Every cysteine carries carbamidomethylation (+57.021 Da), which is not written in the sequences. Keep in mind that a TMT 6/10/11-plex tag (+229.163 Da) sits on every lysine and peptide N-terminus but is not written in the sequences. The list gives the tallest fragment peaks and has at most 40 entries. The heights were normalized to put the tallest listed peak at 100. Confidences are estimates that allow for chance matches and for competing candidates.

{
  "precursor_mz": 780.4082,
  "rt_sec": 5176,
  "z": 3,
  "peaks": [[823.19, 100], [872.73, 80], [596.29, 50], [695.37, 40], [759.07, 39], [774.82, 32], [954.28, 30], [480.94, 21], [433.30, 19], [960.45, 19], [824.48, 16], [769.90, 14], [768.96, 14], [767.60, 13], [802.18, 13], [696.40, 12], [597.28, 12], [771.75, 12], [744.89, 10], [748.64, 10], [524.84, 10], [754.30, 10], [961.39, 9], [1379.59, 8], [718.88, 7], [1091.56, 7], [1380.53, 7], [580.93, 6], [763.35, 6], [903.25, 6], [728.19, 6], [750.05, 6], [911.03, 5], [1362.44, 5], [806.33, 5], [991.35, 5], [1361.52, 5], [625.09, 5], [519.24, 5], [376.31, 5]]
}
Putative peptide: ECPADTYLSIHQVYGK
Confidence in the match: high
Theoretical neutral mass: 2338.2033 Da | Bonds covered: 11 of 15 | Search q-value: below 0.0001 | Protein: Endosome/lysosome-associated apoptosis and autophagy regulator family member 2 (Elapor2, Q3UZV7) | Organism: Mus musculus | Neutral mass: 2338.203 Da
Peak identities: 376.31: y(1); 433.30: y(2); 480.94: y(6)(2+); 519.24: b(2); 580.93: y(8)(2+); 596.29: y(3); 597.28: y(3)+i; 695.37: y(4); 696.40: y(4)+i; 718.88: y(10)(2+); 759.07: b(11)(2+); 769.90: y(11)(2+); 802.18: b(5); 806.33: y(5)-NH3; 823.19: b(12)(2+); 872.73: b(13)(2+); 903.25: b(6); 911.03: y(14)(2+); 954.28: b(14)(2+); 960.45: y(6); 961.39: y(6)+i; 991.35: y(15)(2+); 1361.52: b(10)-H2O; 1379.59: b(10); 1380.53: b(10)+i

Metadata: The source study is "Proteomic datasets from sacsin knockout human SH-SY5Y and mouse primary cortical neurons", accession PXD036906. Biological source: Mus musculus. The sample was digested using trypsin. Fragmentation used: CID. Fragment tolerance: 0.5 m/z.